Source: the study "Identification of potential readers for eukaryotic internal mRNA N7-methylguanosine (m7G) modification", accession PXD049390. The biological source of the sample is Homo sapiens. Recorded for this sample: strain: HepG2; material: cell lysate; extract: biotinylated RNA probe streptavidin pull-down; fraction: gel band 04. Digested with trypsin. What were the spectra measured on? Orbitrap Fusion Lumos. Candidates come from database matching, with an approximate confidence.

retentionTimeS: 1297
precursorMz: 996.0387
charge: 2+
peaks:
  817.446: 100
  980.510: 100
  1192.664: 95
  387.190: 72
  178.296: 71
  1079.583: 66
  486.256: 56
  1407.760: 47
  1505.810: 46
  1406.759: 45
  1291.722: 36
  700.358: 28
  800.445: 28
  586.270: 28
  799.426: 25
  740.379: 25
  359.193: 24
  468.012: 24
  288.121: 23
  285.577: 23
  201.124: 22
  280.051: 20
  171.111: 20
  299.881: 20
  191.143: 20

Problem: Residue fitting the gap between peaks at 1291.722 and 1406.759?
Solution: Subtraction gives 115.037, which matches the residue mass of aspartate (D) (115.027).

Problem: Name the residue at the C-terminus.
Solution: The residue is lysine (K).

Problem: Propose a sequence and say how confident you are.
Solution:
1) VTEGVVDVIVYPSAADKTK (confident)

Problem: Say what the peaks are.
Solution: 817.446 (y8); 980.510 (y9); 1079.583 (y10); 1192.664 (y11); 1291.722 (y12); 1406.759 (y13); 1505.810 (y14); 201.124 (b2); 387.190 (b4); 486.256 (b5); 700.358 (b7); 799.426 (b8); 359.193 (a4); 288.121 (internal TEG); 1407.760 (y13 M+1)

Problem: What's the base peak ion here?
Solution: The annotation at m/z 817.446 is y8, which stands for the last 8 residues (PSAADKTK), charge 1+.

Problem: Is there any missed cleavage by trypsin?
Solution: 1 skipped, after K17.

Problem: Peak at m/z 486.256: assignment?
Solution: m/z 486.256 represents b5, namely the first 5 residues (VTEGV), charge 1+.

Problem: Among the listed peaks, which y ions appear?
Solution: y8, y9, y10, y11, y12, y13 and y14.